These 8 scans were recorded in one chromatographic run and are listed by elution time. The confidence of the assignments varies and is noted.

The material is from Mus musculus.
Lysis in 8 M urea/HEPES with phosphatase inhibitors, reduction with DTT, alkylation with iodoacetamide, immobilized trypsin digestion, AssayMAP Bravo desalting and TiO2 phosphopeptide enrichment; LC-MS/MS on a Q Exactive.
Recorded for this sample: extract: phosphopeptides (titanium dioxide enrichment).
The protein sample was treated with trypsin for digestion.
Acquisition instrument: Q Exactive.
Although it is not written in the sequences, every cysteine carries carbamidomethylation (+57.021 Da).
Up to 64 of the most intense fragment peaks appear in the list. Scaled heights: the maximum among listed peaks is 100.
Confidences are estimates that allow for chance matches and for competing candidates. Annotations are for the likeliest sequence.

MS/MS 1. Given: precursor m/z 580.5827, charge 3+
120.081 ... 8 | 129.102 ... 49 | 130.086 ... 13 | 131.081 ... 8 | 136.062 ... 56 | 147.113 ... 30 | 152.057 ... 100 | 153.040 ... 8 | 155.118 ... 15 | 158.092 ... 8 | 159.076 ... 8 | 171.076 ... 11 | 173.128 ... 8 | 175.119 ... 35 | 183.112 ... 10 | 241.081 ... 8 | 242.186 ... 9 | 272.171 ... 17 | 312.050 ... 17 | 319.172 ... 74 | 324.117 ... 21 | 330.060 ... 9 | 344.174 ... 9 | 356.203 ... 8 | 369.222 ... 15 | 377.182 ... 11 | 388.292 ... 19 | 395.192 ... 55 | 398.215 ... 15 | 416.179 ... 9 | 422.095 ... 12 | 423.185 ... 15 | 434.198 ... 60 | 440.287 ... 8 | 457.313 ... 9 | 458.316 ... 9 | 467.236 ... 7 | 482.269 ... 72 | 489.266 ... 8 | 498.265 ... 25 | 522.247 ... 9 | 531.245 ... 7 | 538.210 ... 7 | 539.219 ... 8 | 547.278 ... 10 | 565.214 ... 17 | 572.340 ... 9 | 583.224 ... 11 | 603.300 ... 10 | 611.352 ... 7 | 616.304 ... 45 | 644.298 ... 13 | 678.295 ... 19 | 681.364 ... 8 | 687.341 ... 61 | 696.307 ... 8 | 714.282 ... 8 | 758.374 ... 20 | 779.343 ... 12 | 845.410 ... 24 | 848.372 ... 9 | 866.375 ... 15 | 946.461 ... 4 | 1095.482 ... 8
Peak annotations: 319.172 is y3 | 687.341 is y7-H3PO4 | 434.198 is y4 | 616.304 is y6-H3PO4 | 175.119 is y1 | 845.410 is y9-H3PO4 | 758.374 is y8-H3PO4 | 678.295 is b6-H2O | 565.214 is b5-H2O | 398.215 is b4-H3PO4 | 866.375 is b8-H2O | 779.343 is b7-H2O | 583.224 is b5 | 547.278 is y5 | 344.174 is y7-H3PO4(2+) | 714.282 is y6 | 158.092 is y1-NH3 | 1095.482 is b11-H3PO4 | 696.307 is b6 | 946.461 is y10-H3PO4
What it could be:
1. S[Phospho]RTASLTSAAS[Phospho]IDGSR [weak, 50%]
2. SRT[Phospho]ASLTSAAS[Phospho]IDGSR [weak, 45%]
Too few site-determining ions to place the modification firmly.

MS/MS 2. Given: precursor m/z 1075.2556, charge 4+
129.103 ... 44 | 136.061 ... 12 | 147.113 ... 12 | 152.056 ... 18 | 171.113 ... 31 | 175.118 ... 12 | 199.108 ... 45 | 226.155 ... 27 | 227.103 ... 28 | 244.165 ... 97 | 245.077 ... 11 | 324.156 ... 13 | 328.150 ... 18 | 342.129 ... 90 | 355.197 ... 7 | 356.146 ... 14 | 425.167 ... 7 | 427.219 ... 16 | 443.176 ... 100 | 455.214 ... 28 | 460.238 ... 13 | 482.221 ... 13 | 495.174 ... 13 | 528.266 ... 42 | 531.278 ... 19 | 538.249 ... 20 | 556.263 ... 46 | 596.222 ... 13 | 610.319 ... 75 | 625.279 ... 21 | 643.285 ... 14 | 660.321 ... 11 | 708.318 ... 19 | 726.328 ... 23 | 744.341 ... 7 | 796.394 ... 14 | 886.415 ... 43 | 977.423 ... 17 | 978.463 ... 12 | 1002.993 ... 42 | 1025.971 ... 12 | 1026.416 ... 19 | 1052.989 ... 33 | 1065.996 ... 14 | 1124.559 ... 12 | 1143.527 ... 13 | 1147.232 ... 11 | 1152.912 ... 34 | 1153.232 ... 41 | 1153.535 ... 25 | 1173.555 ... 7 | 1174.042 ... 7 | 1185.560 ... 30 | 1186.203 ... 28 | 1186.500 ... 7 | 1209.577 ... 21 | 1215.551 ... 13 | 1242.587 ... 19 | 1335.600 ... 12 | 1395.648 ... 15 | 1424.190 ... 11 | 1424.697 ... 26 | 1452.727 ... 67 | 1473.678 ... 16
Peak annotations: 443.176 is b4 | 244.165 is y2 | 342.129 is internal PED | 610.319 is internal PPEGTK | 1452.727 is y13 | 556.263 is b5 | 199.108 is b2 | 129.103 is y1-H2O | 886.415 is y8 | 528.266 is a5 | 171.113 is a2 | 1185.560 is y32(3+) | 227.103 is internal PE | 455.214 is internal PEDI | 226.155 is y2-H2O | 1424.697 is y26-H3PO4(2+) 13C | 726.328 is b7-H2O | 625.279 is b6-H2O | 538.249 is b5-H2O | 1242.587 is y11 | 531.278 is y5 | 328.150 is b3 | 643.285 is b6 | 356.146 is internal EPE | 460.238 is y4 | 1215.551 is y22-NH3(2+) | 324.156 is internal PPE | 482.221 is internal PPEGT | 1143.527 is y10 | 147.113 is y1 | 1124.559 is y21-H3PO4(2+) | 660.321 is y6 | 1424.190 is y26-H3PO4(2+) | 245.077 is internal ED | 744.341 is b7 | 425.167 is b4-H2O | 355.197 is y3-H2O | 1173.555 is y21(2+)
What it could be:
1. TPEDISTPPEGTKPCLQTPVTSERGS[Phospho]PIVQEPEEASEPK [moderate, 65%]
2. TPEDISTPPEGTKPCLQTPVTS[Phospho]ERGSPIVQEPEEASEPK [very weak, 15%]
3. TPEDISTPPEGTKPCLQTPVT[Phospho]SERGSPIVQEPEEASEPK [very weak, 10%]
Too few site-determining ions to place the modification firmly.

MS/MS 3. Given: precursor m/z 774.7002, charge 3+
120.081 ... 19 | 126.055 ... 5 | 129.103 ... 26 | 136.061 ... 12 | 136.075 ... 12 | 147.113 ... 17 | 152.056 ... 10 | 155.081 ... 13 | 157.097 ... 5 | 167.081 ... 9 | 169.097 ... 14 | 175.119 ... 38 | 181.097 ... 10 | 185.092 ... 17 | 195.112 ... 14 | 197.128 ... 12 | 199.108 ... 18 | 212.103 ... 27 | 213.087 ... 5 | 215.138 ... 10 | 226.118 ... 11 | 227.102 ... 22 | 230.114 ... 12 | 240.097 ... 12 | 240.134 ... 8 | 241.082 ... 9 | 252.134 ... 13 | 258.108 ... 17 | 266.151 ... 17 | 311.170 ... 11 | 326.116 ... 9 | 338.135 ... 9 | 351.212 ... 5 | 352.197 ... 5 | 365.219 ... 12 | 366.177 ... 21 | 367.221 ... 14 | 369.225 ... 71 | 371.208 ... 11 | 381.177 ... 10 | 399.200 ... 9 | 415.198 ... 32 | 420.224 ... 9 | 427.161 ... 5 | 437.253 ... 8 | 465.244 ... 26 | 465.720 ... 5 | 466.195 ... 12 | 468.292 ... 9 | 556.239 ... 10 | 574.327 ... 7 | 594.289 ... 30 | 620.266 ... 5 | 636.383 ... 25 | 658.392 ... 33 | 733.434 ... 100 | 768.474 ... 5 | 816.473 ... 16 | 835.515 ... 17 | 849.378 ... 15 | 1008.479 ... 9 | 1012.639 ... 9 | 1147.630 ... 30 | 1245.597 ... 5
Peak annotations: 733.434 is y7 | 369.225 is y3 | 175.119 is y1 | 594.289 is internal PGPNVE | 1147.630 is y11-H3PO4 | 212.103 is internal PN | 465.244 is internal PGPNV | 636.383 is y6 | 227.102 is internal EP | 366.177 is internal PGPN | 120.081 is F immonium | 199.108 is internal EP-CO | 266.151 is internal PPA | 258.108 is b2 | 185.092 is internal PS | 816.473 is y8-H3PO4 | 849.378 is b8 | 367.221 is y7(2+) | 195.112 is internal PP | 169.097 is internal PA | 155.081 is internal PG | 252.134 is internal PGP | 197.128 is internal VP | 230.114 is a2 | 365.219 is internal PPAV | 240.097 is b2-H2O | 466.195 is b4-H2O | 311.170 is internal PNV | 381.177 is internal PEPG | 338.135 is b3-NH3 | 167.081 is internal PS-H2O | 468.292 is y4 | 241.082 is b2-NH3 | 351.212 is y3-H2O | 352.197 is y3-NH3 | 1245.597 is y11 | 157.097 is internal PS-CO | 620.266 is b6-H2O
What it could be:
1. QEPEPGPNVEPSFT[Phospho]PPAVPPR [moderate, 80%]
2. QEPEPGPNVEPS[Phospho]FTPPAVPPR [very weak, 10%]
Too few site-determining ions to place the modification firmly.

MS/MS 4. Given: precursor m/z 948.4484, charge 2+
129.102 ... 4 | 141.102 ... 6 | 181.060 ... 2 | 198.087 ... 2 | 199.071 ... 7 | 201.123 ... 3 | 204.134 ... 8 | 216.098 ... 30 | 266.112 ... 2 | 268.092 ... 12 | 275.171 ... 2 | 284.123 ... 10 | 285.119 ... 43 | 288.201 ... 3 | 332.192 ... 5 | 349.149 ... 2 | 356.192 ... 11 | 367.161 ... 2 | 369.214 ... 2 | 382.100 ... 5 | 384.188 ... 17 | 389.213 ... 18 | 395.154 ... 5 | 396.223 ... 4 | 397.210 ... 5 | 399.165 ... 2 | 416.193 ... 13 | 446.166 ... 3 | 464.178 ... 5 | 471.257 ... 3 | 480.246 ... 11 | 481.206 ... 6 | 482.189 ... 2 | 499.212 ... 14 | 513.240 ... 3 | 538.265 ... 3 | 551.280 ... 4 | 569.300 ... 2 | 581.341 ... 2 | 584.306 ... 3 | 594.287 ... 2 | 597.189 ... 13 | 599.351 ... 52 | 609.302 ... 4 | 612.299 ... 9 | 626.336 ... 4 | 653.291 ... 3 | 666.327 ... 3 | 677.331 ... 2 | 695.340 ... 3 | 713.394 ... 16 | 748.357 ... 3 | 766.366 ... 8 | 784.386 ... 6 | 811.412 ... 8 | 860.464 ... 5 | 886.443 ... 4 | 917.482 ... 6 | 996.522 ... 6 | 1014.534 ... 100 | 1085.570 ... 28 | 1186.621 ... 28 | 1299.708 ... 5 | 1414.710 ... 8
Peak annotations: 1014.534 is y11 | 599.351 is y7 | 285.119 is b3-H3PO4 | 216.098 is b2 | 1085.570 is y12 | 1186.621 is y13 | 389.213 is y5 | 384.188 is b4-H3PO4 | 713.394 is y8 | 499.212 is b5-H3PO4 | 597.189 is b5 | 416.193 is internal PGFN | 612.299 is b6-H3PO4 | 204.134 is y2 | 199.071 is b2-NH3 | 784.386 is b8-H3PO4 | 917.482 is y10 | 332.192 is y4 | 382.100 is internal S[Phospho]VD | 860.464 is y9 | 1299.708 is y14 | 129.102 is y1-H2O | 396.223 is internal PLGGA | 275.171 is y3 | 198.087 is b2-H2O
What it could be:
1. SQS[Phospho]VDITAPGFNPLGGAGK [very strong, 99%]
Modified residues: phosphorylation on S3; Share of listed intensity explained: 72%; Cleavages seen: 13 of 18; Residues whose order the peaks leave open: S1-Q2, S3-D5, P13-L14, G18-K19

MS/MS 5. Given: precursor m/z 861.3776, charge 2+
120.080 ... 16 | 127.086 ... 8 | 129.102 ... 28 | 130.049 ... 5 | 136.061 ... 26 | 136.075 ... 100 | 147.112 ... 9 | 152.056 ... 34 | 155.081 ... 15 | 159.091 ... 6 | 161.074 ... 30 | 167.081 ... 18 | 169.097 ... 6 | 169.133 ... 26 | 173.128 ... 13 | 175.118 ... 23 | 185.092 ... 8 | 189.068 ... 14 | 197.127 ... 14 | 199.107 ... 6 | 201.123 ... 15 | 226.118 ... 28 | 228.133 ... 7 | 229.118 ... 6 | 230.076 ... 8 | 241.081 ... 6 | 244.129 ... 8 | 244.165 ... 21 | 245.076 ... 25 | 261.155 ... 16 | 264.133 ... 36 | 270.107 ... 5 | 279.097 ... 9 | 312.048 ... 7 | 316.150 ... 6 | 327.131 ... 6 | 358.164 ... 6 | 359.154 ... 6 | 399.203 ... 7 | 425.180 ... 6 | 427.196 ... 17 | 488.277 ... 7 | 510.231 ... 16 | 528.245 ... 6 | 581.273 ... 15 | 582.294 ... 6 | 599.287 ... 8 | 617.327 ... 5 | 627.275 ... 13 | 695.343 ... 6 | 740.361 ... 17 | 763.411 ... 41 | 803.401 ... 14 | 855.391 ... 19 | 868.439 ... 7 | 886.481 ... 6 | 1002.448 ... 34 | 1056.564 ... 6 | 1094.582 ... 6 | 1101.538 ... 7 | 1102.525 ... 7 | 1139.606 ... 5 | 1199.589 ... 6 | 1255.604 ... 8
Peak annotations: 136.075 is Y immonium | 1002.448 is y8 | 161.074 is a2 | 129.102 is y1-H2O | 244.165 is y2 | 855.391 is y7 | 740.361 is y6 | 120.080 is F immonium | 189.068 is b2 | 627.275 is y5 | 147.112 is y1 | 1255.604 is y11 | 1101.538 is y9 | 425.180 is y3 | 270.107 is internal DGP
What it could be:
1. GMYDGPVFDLTTT[Phospho]PK [strong, 95%]
Modified residues: phosphorylation on T13; Share of listed intensity explained: 36%; Cleavages seen: 10 of 14; Residues whose order the peaks leave open: G1-M2, Y3-D4, G5-P6

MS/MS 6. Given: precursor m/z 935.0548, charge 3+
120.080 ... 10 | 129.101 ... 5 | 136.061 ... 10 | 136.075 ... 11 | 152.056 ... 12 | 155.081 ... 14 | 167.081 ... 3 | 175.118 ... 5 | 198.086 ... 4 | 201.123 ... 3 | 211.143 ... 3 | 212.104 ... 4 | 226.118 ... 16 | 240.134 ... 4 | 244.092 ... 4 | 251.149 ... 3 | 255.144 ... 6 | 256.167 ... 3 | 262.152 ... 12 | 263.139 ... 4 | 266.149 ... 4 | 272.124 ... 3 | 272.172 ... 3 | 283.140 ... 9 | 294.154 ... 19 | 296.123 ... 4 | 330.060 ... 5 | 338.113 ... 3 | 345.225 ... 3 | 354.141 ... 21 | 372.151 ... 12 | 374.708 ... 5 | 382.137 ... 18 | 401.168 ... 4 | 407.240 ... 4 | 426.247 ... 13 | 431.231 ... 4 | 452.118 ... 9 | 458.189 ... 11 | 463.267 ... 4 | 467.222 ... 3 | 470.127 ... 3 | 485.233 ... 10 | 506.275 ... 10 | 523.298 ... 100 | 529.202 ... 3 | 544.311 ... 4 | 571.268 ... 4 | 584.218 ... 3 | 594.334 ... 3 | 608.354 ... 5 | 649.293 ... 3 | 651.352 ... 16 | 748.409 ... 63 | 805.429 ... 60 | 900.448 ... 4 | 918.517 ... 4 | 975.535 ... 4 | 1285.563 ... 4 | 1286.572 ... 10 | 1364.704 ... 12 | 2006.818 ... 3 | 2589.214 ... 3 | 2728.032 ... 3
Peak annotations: 523.298 is y5 | 748.409 is y8 | 805.429 is y9 | 354.141 is a3 | 382.137 is b3 | 226.118 is internal PGA | 651.352 is y7 | 155.081 is internal GP | 426.247 is y4 | 262.152 is y5(2+) | 506.275 is y5-NH3 | 120.080 is F immonium | 283.140 is internal GPGA | 255.144 is y2-NH3 | 175.118 is y1 | 374.708 is y8(2+) | 918.517 is y10 | 244.092 is internal DAG | 266.149 is internal APP | 212.104 is internal GPG | 544.311 is b5-H3PO4 | 431.231 is b4-H3PO4 | 975.535 is y11 | 594.334 is y6 | 529.202 is b4 | 272.172 is y2 | 201.123 is internal LS | 338.113 is internal S[Phospho]GL
What it could be:
1. S[Phospho]TLFLSTDAGDEDGGDS[Phospho]GLGPGAPPGPR [weak, 55%]
2. ST[Phospho]LFLSTDAGDEDGGDS[Phospho]GLGPGAPPGPR [very weak, 15%]
3. S[Phospho]TLFLS[Phospho]TDAGDEDGGDSGLGPGAPPGPR [very weak, 10%]
4. S[Phospho]TLFLST[Phospho]DAGDEDGGDSGLGPGAPPGPR [very weak, 5%]
5. other [very weak, 15%]
Too few site-determining ions to place the modification firmly.

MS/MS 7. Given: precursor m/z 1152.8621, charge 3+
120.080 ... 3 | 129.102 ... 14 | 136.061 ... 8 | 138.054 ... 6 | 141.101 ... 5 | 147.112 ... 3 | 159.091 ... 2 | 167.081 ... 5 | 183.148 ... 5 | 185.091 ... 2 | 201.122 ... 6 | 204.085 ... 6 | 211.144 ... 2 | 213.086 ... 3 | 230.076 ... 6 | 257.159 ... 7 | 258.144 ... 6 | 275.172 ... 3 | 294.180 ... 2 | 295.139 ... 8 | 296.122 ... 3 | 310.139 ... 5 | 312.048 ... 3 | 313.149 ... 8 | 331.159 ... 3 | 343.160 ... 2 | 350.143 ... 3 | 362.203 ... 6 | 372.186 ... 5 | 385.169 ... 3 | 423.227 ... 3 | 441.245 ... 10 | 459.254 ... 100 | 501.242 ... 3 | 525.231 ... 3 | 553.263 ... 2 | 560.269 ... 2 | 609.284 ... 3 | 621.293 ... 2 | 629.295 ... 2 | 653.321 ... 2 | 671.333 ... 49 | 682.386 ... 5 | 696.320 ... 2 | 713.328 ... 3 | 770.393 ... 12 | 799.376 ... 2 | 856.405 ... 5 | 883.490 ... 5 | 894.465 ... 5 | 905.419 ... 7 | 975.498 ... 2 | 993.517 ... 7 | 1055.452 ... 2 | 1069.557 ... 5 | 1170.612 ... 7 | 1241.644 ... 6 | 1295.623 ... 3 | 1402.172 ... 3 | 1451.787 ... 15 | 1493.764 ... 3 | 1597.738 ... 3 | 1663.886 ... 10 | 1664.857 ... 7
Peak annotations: 459.254 is y4 | 671.333 is y6 | 1451.787 is y13 | 129.102 is y1-H2O | 770.393 is y7 | 441.245 is y4-H2O | 1663.886 is y15 | 313.149 is internal PSQ | 295.139 is internal PSQ-H2O | 1170.612 is y10 | 257.159 is y2-H2O | 362.203 is y3 | 1241.644 is y11 | 201.122 is b2 | 258.144 is y2-NH3 | 1069.557 is y9 | 167.081 is internal PS-H2O | 682.386 is internal PIATWL | 183.148 is internal PI-CO | 883.490 is y8 | 310.139 is internal PDP | 385.169 is b4-H3PO4 | 213.086 is internal PD | 350.143 is internal HPD | 147.112 is y1 | 275.172 is y2 | 525.231 is internal PDPSQ | 653.321 is y6-H2O | 211.144 is internal PI | 159.091 is W immonium | 185.091 is internal PS
What it could be:
1. VTDS[Phospho]GSSEEKLYS[Phospho]LHPDPIATWLVPDPSQK [very weak, 25%]
2. VTDSGS[Phospho]SEEKLYS[Phospho]LHPDPIATWLVPDPSQK [very weak, 15%]
3. VTDSGSS[Phospho]EEKLYS[Phospho]LHPDPIATWLVPDPSQK [very weak, 10%]
4. VTDS[Phospho]GSS[Phospho]EEKLYSLHPDPIATWLVPDPSQK [very weak, 10%]
5. other [weak, 40%]
Too few site-determining ions to place the modification firmly.

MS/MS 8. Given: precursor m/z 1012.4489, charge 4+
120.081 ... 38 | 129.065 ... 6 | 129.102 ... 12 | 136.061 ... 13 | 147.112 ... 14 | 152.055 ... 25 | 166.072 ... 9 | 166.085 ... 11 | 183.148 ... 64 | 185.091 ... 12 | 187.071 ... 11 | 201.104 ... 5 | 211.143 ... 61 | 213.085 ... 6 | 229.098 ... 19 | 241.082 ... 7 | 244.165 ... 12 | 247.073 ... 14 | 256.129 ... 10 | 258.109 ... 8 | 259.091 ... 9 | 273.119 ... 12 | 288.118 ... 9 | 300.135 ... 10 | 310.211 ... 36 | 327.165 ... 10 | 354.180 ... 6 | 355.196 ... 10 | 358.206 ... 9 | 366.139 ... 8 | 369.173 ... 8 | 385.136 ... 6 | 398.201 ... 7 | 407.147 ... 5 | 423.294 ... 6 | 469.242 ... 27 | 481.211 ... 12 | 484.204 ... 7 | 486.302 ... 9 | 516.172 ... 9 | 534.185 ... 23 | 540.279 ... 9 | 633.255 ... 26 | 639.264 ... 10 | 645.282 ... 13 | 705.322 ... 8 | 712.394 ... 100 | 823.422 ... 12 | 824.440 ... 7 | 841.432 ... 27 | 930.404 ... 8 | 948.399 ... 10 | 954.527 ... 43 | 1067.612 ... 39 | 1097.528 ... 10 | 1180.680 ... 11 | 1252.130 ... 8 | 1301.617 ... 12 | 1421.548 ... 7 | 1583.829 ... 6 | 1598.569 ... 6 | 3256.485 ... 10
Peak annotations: 712.394 is y6 | 954.527 is y8 | 1067.612 is y9 | 310.211 is internal PIV | 469.242 is internal PEKN | 841.432 is y7 | 633.255 is b6 | 534.185 is b5 | 147.112 is y1 | 247.073 is b2 | 823.422 is y7-H2O | 244.165 is y2 | 273.119 is internal GSQ | 129.102 is y1-H2O | 1180.680 is y10 | 355.196 is internal PEK | 948.399 is b9 | 516.172 is b5-H2O | 486.302 is y4 | 358.206 is y3 | 288.118 is internal TGE | 930.404 is b9-H2O | 705.322 is internal PIVLS[Phospho]D | 423.294 is internal PIVL
What it could be:
1. MDTGEVSDIGSQGAPIVLS[Phospho]DS[Phospho]EEEEMIILEPEKNPK [weak, 45%]
2. MDTGEVSDIGS[Phospho]QGAPIVLS[Phospho]DSEEEEMIILEPEKNPK [very weak, 25%]
3. MDTGEVSDIGS[Phospho]QGAPIVLSDS[Phospho]EEEEMIILEPEKNPK [very weak, 15%]
4. other [very weak, 15%]
Too few site-determining ions to place the modification firmly.